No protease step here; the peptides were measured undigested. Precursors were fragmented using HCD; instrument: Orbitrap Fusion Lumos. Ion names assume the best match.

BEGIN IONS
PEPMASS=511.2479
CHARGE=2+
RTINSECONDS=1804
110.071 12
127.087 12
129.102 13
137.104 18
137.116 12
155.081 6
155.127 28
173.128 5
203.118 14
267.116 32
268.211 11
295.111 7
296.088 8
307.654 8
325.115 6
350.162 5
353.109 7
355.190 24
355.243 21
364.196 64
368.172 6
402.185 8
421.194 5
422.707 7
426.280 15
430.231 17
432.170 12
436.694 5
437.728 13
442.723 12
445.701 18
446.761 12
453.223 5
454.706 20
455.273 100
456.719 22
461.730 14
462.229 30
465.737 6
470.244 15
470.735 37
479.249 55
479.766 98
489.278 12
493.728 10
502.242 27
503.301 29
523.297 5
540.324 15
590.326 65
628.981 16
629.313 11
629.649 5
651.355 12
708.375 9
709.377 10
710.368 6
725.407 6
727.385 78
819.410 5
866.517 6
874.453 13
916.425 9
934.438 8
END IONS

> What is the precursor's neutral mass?
The expression (m/z − 1.00728) × 2 evaluates to 1020.481 Da.

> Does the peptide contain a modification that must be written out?
Reportable modification: yes; oxidation on M1.

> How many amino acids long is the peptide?
Residues: 8.

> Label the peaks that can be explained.
imm(H) (110.071); b4 2+ (267.116); b2 (295.111); y6-H2O 2+ (355.190); y6 2+ (364.196); b3-CH4SO (368.172); b6 2+ (402.185); b3 (432.170); b7-H2O 2+ (436.694); y7 2+ (437.728); b7 2+ (445.701); precursor-CH4SO 2+ (479.249); y4 (489.278); precursor-H2O 2+ (502.242); y5 (590.326); y6-H2O (709.377); y6 (727.385); y7 (874.453)

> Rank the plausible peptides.
1. M[Oxidation]FHTRNSL	high